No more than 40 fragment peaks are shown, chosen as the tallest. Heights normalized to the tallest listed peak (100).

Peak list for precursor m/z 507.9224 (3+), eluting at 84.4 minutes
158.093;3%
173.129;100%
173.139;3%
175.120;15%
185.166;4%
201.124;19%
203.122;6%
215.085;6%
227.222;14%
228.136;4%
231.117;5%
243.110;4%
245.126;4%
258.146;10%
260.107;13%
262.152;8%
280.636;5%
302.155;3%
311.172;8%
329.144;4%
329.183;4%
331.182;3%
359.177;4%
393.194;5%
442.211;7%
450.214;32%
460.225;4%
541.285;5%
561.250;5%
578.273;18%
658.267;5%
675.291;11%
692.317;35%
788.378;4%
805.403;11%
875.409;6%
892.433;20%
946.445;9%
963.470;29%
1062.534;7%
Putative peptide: SIGAMVASLNQGMSR - 99%
Mods: none
Precursor error: +0.9 ppm
Share of listed intensity explained: 91%
Bonds covered: 13 of 14
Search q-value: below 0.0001
From protein: Piwi-like protein 1 (piwil1, Q8UVX0)
Location: 640-654
Organism: Danio rerio
Observed mass: 1520.745 Da
Order taken from the database: S1-I2
Ions assigned:
173.129	a2
692.317	y6
450.214	y4
963.470	y9
892.433	y8
201.124	b2
578.273	y5
175.120	y1
260.107	GAM internal
805.403	y7
675.291	y6-NH3
258.146	b3
946.445	y9-NH3
311.172	b4-H2O
262.152	y2
1062.534	y10
442.211	b5-H2O
875.409	y8-NH3
203.122	MV-CO internal
231.117	MV internal
393.194	y3
561.250	y5-NH3
280.636	y5-H2O(2+)
541.285	b6-H2O
788.378	y7-NH3
228.136	LN internal
243.110	NQ internal
359.177	GAMV internal
329.183	b4
245.126	y2-NH3
460.225	b5
302.155	AMV internal
158.093	y1-NH3

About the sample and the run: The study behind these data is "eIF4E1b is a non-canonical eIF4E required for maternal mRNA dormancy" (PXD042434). The sample was sourced from Danio rerio. The enzyme used for digestion was trypsin. MS2 fragmentation method: HCD.